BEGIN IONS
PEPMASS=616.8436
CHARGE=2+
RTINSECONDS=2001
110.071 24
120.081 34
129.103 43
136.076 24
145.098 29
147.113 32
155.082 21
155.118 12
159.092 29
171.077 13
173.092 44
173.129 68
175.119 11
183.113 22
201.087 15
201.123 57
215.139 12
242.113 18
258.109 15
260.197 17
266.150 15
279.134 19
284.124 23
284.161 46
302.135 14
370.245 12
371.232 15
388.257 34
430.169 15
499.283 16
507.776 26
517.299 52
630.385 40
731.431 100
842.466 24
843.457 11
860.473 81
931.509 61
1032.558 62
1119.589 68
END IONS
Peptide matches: {"ISTAETLEQLK": "50%", "LSTAETLEQLK": "50%"}
Mass alone cannot separate the I and L versions.
Neutral mass: 1231.673 Da
Assigned peaks for the leading candidate:
- y1, 147.113
- y2, 260.197
- y3, 388.257
- y4, 517.299
- y5, 630.385
- y6, 731.431
- y7, 860.473
- y8, 931.509
- y9, 1032.558
- y10, 1119.589
- b2, 201.123
- y1-H2O, 129.103
- y3-H2O, 370.245
- y3-NH3, 371.232
- y4-H2O, 499.283
- y7-H2O, 842.466
- y9-H2O^2, 507.776
- b2-H2O, 183.113
- b3-H2O, 284.161
- a2, 173.129
- int(TA-CO), 145.098
- int(TA-H2O), 155.082
- int(TA), 173.092
- int(AE), 201.087
- int(TL), 215.139
- int(EQ), 258.109
- int(TAE-H2O), 284.124
- int(TAE), 302.135

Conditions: Protein cleavage by trypsin. Note that the data were acquired on Q Exactive with HCD fragmentation.